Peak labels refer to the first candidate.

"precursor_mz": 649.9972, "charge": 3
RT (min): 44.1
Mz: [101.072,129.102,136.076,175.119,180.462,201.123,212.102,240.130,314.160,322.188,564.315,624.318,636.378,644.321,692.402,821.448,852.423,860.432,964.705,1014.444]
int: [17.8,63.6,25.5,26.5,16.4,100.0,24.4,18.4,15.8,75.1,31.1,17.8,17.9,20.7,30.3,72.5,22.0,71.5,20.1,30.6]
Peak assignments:
175.119 → y1
322.188 → y2
564.315 → y4
692.402 → y5
821.448 → y6
860.432 → y13^2
1014.444 → b8
624.318 → b5-H2O
201.123 → a2
644.321 → prec-NH3^3
101.072 → immonium Q
Candidates, best first: {"DIQERNEEIEKLEFR": "almost certain"}
Modifications: none
Formula: C83H134N24O30
Matched intensity: 69%
Bonds covered: 7 of 14
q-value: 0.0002
Organism: Homo sapiens
Order not fixed by the main ion series: D1-I2, Q3-E8, L12-E13

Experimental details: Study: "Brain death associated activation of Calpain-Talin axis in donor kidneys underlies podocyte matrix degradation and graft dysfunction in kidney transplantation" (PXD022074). The biological material was derived from Homo sapiens. The sample: run type: fraction series; material: kidney cortex biopsy, pooled; fraction: gel slice 03. Proteins were proteolysed with trypsin. Which instrument? Q Exactive HF.